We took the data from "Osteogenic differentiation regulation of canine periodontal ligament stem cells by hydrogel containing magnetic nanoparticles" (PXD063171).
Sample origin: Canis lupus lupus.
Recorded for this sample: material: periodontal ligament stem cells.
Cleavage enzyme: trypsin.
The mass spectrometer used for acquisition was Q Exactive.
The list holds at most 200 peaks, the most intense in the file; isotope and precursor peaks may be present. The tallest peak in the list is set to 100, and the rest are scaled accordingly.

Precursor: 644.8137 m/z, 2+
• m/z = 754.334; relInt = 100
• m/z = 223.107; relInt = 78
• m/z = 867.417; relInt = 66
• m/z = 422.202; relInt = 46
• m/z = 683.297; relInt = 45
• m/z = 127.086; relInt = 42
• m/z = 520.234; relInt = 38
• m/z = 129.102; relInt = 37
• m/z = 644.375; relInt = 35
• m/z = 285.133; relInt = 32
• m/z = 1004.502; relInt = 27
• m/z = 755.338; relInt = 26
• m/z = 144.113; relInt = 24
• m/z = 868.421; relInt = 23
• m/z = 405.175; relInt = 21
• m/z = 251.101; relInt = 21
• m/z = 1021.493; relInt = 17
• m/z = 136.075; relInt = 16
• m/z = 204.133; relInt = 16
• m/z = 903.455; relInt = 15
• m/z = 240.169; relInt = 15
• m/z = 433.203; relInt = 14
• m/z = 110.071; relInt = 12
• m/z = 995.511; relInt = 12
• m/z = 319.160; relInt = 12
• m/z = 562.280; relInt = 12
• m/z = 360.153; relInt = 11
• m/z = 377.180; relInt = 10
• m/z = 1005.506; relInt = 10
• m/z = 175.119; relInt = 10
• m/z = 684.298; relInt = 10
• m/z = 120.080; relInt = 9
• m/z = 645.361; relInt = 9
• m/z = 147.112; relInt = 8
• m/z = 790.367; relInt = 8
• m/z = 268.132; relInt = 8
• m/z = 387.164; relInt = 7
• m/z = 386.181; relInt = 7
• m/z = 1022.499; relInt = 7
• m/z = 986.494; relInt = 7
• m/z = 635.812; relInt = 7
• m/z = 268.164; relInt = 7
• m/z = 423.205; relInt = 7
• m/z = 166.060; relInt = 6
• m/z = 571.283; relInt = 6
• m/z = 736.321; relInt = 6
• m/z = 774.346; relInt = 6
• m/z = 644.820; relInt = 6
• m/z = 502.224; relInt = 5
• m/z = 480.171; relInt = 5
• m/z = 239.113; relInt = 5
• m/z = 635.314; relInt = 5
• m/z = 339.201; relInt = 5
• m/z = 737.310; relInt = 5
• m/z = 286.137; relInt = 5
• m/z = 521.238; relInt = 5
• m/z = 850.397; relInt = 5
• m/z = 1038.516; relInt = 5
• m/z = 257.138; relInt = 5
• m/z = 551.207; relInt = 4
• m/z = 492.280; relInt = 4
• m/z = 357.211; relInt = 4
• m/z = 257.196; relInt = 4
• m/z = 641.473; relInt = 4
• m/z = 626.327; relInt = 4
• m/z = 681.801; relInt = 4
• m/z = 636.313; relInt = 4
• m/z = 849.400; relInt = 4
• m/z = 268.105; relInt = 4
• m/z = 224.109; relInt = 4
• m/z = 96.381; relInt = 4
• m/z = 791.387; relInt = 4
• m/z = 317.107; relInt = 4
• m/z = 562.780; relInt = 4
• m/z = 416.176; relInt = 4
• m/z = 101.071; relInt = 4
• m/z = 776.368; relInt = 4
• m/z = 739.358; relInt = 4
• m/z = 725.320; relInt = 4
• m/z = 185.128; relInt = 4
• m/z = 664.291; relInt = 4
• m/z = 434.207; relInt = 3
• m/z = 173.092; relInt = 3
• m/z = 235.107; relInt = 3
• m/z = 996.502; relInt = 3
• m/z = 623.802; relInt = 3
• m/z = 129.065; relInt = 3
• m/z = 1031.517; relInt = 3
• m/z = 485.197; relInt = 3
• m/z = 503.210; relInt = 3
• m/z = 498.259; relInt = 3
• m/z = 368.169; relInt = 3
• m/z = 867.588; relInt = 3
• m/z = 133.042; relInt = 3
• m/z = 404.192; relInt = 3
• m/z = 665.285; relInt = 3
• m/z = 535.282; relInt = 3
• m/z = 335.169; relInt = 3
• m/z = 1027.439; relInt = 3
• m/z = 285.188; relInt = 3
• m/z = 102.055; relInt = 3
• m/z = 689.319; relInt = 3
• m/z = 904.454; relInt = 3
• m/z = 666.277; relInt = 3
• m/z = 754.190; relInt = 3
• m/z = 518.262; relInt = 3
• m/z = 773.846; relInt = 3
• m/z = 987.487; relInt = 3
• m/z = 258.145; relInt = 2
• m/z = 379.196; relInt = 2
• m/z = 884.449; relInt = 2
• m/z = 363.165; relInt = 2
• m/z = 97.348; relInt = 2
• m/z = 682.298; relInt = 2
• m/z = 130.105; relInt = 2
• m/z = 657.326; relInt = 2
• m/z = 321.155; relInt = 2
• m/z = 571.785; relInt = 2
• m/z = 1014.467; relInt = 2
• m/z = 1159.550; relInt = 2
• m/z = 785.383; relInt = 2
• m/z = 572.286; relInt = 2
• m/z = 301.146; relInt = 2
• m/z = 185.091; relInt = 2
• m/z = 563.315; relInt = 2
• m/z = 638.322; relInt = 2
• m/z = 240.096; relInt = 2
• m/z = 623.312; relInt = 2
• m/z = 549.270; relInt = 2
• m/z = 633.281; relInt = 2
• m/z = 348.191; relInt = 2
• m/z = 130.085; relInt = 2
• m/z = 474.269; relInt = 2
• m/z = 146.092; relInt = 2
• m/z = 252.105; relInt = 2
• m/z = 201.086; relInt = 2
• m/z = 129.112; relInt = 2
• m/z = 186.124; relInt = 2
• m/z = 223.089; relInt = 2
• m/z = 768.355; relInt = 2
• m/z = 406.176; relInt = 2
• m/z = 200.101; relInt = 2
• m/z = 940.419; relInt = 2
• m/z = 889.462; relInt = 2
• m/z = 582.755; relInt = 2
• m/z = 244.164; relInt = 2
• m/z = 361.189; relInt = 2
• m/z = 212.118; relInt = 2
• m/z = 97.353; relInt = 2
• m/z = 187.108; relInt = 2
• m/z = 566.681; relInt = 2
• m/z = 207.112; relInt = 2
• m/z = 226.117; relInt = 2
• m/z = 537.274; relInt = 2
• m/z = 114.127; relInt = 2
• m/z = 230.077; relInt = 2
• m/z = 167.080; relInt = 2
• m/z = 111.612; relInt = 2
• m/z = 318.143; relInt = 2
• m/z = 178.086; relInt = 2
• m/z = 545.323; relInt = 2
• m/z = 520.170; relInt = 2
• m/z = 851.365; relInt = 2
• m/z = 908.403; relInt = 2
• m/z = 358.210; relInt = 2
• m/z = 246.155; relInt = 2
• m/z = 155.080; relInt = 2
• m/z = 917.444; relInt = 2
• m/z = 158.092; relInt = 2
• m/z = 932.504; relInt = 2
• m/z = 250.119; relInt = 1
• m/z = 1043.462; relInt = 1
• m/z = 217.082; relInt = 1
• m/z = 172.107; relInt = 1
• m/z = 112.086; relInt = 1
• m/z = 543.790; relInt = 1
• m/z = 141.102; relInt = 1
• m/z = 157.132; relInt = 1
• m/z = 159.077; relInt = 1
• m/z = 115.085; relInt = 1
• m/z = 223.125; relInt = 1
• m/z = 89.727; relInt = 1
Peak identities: y7 (754.334); a2 (223.107); y8 (867.417); b3 (422.202); y6 (683.297); y5 (520.234); y1-H2O (129.102); y7+i (755.338); y8+i (868.421); b3-NH3 (405.175); b2 (251.101); y9-NH3 (1021.493); imm. Y (136.075); y2 (204.133); y4 (433.203); y3 (319.160); y6+i (684.298); y1 (147.112); y9-NH3+i (1022.499); b3+i (423.205); y7-H2O (736.321); y5-H2O (502.224); int. YSND (480.171); y7-NH3 (737.310); y5+i (521.238); y8-NH3 (850.397); y9 (1038.516); int. K(+43.01)I-CO (257.196); y8-H2O (849.400); a2+i (224.109); int. SND (317.107); y4-NH3 (416.176); int. IA (185.128); y4+i (434.207); int. AY (235.107); y5-NH3 (503.210); b3-H2O (404.192); y6-H2O (665.285); b4 (535.282); int. YK(+43.01) (335.169); int. K(+43.01)I (285.188); b4-NH3 (518.262); y1-H2O+i (130.105); y3-H2O (301.146); int. IAY (348.191); y1-NH3 (130.085); b2+i (252.105); y2-H2O (186.124); b3-NH3+i (406.176); y2-NH3 (187.108); int. AY-CO (207.112); int. ND (230.077); int. IA-CO (157.132)
Likeliest peptide: SYK(+43.01)IAYSNDGK, probability 0.90
PTMs: carbamylation on K3
Formula: C56H85N15O20
Precursor mass error: +2.6 ppm
Intensity explained: 54%
Cleavages seen: 9 of 10
Protein match: EGF-like repeat and discoidin I-like domain-containing protein 3 (EDIL3, A0A8C0Q139)
Protein positions: 245-255
Taxon: Canis lupus
Measured neutral mass: 1287.613 Da